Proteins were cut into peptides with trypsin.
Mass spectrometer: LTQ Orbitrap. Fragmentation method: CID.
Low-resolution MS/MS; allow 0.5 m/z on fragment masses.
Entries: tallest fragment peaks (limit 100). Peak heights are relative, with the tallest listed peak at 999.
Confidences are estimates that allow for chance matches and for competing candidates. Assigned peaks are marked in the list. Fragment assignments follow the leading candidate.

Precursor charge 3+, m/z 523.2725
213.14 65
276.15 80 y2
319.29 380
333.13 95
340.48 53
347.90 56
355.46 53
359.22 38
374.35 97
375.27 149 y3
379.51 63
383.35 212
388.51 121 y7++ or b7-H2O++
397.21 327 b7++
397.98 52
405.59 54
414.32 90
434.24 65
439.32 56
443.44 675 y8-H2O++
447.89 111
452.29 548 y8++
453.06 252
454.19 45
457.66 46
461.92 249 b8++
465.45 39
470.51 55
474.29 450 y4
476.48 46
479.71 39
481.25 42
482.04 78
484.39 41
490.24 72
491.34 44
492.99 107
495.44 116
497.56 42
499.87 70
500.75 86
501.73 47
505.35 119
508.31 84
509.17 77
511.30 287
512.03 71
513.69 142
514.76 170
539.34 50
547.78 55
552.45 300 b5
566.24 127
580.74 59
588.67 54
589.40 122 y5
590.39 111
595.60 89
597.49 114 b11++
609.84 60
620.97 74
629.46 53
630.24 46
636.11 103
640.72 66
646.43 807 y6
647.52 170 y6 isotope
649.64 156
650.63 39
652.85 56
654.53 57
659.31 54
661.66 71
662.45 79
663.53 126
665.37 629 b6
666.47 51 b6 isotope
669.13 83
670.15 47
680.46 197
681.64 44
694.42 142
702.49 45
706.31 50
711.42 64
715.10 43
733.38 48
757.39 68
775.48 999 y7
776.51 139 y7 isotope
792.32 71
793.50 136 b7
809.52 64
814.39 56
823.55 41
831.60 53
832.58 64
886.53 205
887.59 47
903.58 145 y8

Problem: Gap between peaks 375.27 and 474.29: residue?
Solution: The gap comes to 99.02. The residue that fits is valine (V), residue mass 99.07.

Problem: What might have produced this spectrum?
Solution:
1. VTHDVIQEGDVVEK, probability 0.99

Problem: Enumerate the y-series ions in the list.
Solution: y2, y3, y4, y5, y6, y7 and y8.

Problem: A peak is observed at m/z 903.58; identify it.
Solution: The annotation at m/z 903.58 is y8, which stands for the last 8 residues (QEGDVVEK), charge 1+.